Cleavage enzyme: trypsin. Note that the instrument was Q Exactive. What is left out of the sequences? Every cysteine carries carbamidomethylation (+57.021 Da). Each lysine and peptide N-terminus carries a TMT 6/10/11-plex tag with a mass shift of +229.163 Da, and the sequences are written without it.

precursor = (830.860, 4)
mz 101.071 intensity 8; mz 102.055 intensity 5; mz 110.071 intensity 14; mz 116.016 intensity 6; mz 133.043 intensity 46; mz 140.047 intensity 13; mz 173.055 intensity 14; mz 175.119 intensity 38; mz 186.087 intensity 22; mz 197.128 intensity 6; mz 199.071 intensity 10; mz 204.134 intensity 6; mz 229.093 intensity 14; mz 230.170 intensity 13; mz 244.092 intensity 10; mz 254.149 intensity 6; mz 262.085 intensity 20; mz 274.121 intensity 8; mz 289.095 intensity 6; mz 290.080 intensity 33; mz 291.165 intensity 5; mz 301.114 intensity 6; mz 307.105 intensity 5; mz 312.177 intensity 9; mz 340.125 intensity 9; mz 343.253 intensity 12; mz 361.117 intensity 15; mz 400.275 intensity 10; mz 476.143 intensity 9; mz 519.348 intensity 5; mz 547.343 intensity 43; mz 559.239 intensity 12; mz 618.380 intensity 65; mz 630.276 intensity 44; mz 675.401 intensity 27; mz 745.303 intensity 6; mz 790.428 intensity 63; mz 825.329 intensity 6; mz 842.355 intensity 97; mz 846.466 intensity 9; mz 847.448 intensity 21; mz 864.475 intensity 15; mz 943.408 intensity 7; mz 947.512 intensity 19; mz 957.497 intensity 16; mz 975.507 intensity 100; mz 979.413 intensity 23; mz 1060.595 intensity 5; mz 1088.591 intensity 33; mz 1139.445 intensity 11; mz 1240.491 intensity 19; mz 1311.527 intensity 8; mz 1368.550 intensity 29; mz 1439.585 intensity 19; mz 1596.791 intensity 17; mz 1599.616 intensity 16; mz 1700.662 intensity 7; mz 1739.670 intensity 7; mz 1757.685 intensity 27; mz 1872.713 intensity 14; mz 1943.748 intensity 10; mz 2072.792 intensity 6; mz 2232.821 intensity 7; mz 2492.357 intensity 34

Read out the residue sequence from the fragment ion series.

Neutral mass 3319.411 Da (precursor m/z 830.860, 4+).

y series | from C-terminus | start H2O + H+ (19.018):
y1 175.119: +156.101 = R
y2 312.177: +137.058 = H
y4 559.239: +247.062 = a gap that may be C(+57.02) + S (this step gives no order)
y5 630.276: +71.037 = A
y6 745.303: +115.027 = D
y7 842.355: +97.052 = P
y8 979.413: +137.058 = H
y9 1139.445: +160.032 = C(+57.02)
y10 1240.491: +101.046 = T
y11 1311.527: +71.036 = A
y12 1368.550: +57.023 = G
y13 1439.585: +71.035 = A
y14 1599.616: +160.031 = C(+57.02)
y15 1700.662: +101.046 = T
y16 1757.685: +57.023 = G
y17 1872.713: +115.028 = D
y18 1943.748: +71.035 = A
y19 2072.792: +129.044 = E
y20 2232.821: +160.029 = C(+57.02)
Mass difference, last y ion to MH+: 1087.60 = a gap, left open

The b series is read from the N-terminus and starts from a proton (1.007):
b1 343.253: +342.246 = L/I with the terminal +229.16
b2 400.275: +57.022 = G
b3 547.343: +147.068 = F
b4 618.380: +71.037 = A
b5 675.401: +57.021 = G
b6 790.428: +115.027 = D
b7 847.448: +57.020 = G
b8 975.507: +128.059 = Q
b9 1088.591: +113.084 = L/I

Result: LGFAGDGQLCEADGTCAGATCHPDA{247.062}HR, incomplete where a mass is shown. L is written for L/I.

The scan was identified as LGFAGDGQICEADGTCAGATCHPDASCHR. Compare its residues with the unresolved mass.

247.062 = SC(cam) (calculated 247.063)
Calculated mass 3319.407 Da; observed 3319.411 Da.

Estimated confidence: 99%
Fragment assignments: immonium Q = 101.071, immonium E = 102.055, immonium H = 110.071, immonium C(cam) = 133.043, internal GD = 173.055, y1 = 175.119, internal GQ = 186.087, whole tag = 230.170, internal AGD = 244.092, internal TC = 262.085, internal IC = 274.121, internal CAG = 289.095, internal CE = 290.080, internal DGQ = 301.114, y2 = 312.177, b1 = 343.253, internal CEA = 361.117, b2 = 400.275, internal CEAD = 476.143, a3 = 519.348, b3 = 547.343, y4 = 559.239, b4 = 618.380, y5 = 630.276, b5 = 675.401, y6 = 745.303, b6 = 790.428, y22³⁺ = 825.329, y7 = 842.355, b7 = 847.448, a8 = 947.512, b8-H2O = 957.497, b8 = 975.507, y8 = 979.413, a9 = 1060.595, b9 = 1088.591, y9 = 1139.445, y10 = 1240.491, y11 = 1311.527, y12 = 1368.550, y13 = 1439.585, y14 = 1599.616, y15 = 1700.662, y16-H2O = 1739.670, y16 = 1757.685, y17 = 1872.713, y18 = 1943.748, y19 = 2072.792, y20 = 2232.821